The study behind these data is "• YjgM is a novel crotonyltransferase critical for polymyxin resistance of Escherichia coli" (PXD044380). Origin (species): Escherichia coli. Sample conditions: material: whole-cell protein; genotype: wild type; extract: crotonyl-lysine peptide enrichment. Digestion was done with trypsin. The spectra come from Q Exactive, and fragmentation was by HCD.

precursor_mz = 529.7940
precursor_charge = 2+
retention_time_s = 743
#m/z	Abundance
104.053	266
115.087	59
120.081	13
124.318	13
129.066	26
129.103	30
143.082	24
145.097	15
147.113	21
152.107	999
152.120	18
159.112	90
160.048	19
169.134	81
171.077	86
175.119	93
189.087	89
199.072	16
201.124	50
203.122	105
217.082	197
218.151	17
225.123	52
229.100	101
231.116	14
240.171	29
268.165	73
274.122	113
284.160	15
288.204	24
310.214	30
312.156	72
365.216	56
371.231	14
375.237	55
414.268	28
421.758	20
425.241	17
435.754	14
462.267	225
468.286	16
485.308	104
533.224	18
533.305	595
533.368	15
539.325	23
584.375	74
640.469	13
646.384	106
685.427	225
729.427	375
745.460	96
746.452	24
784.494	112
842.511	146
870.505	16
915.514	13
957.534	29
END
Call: TDLK[Crotonyl]ASSLR (99%)
Elemental formula: C45H79N13O16
Explained intensity: 38%
Cleavages seen: 8 of 8
Source protein: Deoxyribose-phosphate aldolase (deoC, Q8XB36)
Residues: 2-10
Protein's organism: Escherichia coli
Neutral mass: 1057.573 Da
Order not fixed by the main ion series: none
Annotation: 175.119 -> y1 | 189.087 -> a2 | 199.072 -> b2-H2O | 217.082 -> b2 | 288.204 -> y2 | 312.156 -> b3-H2O | 365.216 -> y6++ | 375.237 -> y3 | 421.758 -> y7++ | 425.241 -> internal DLK[Crotonyl] | 462.267 -> y4 | 533.305 -> y5 | 729.427 -> y6 | 842.511 -> y7 | 957.534 -> y8